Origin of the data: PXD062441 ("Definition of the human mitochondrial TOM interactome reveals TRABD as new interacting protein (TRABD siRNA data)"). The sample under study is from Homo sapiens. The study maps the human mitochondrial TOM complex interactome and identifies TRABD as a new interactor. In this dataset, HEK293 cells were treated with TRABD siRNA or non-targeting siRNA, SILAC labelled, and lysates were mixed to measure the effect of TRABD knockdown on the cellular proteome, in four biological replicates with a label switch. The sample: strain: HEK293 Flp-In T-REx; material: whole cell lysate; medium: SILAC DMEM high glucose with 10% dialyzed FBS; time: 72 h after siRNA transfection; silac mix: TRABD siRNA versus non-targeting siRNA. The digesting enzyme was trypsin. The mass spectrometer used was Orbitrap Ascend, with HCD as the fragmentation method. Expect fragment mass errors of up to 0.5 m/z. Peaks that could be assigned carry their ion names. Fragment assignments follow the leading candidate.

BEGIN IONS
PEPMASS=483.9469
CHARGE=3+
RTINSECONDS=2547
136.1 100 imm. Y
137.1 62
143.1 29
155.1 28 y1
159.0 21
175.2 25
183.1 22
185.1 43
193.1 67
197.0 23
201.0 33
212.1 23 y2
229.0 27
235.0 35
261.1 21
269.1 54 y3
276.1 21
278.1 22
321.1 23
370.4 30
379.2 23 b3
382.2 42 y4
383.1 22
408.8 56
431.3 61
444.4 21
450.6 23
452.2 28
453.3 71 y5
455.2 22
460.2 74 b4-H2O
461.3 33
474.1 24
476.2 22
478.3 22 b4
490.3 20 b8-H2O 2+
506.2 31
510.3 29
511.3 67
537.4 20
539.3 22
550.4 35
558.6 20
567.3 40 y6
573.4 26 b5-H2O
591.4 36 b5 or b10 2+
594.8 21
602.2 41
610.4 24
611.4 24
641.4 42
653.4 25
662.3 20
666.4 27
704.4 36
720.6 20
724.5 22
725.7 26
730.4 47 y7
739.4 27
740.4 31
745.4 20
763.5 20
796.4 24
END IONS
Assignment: LK[Label:13C(6)15N(2)]EVLEYNAIGGK[Label:13C(6)15N(2)], confident
PTMs: a heavy SILAC label on K2 and a heavy SILAC label on K13 | Molecular formula: C53[13C]12H108N12[15N]4O20 | Monoisotopic mass: 1448.8210 Da | Precursor mass error: -1.5 ppm | Matched intensity: 29% | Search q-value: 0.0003 | Source protein: Farnesyl pyrophosphate synthase (FDPS, P14324) | Location: 111-123 | Species: Homo sapiens | Order taken from the database: L1-E3, L5-E6